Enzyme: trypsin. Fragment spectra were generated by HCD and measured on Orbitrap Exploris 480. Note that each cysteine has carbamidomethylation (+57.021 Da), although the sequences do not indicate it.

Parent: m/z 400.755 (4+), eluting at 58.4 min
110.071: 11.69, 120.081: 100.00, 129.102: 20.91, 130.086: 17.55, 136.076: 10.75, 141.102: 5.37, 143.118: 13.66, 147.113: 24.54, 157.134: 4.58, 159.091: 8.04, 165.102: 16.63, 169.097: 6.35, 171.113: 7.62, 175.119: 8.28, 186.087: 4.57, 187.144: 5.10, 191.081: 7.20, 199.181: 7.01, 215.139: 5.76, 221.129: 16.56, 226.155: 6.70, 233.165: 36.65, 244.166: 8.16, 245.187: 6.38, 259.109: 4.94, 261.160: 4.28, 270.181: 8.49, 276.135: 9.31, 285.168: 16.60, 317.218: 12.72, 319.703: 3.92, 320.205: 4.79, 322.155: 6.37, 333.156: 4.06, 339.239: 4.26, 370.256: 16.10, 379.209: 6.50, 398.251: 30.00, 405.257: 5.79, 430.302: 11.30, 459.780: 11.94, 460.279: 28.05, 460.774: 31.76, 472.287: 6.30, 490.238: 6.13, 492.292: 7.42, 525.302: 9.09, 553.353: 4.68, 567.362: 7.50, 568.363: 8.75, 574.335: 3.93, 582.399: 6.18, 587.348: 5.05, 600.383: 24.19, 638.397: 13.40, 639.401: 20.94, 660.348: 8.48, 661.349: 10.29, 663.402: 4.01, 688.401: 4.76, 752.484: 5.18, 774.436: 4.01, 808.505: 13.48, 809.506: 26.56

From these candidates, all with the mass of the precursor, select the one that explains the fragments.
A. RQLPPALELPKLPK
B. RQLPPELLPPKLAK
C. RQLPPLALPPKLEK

A, sequence RQLPPALELPKLPK. Matching b and y ions: 6 for A, 4 for B and 4 for C.

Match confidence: almost certain, 99%
Fragment annotation: [(398.251, "b3"), (147.113, "y1"), (129.102, "y1-H2O"), (130.086, "y1-NH3"), (285.168, "b2"), (370.256, "a3"), (244.166, "y2"), (226.155, "y2-H2O"), (582.399, "y5"), (553.353, "y10++"), (339.239, "y3-H2O")]
Another precursor seems to contribute: LFQGIAHIGIK/3 at m/z 399.58, with b2 261.160, y3 317.218, y4 430.302, y5 567.362, y6 638.397, y8 808.505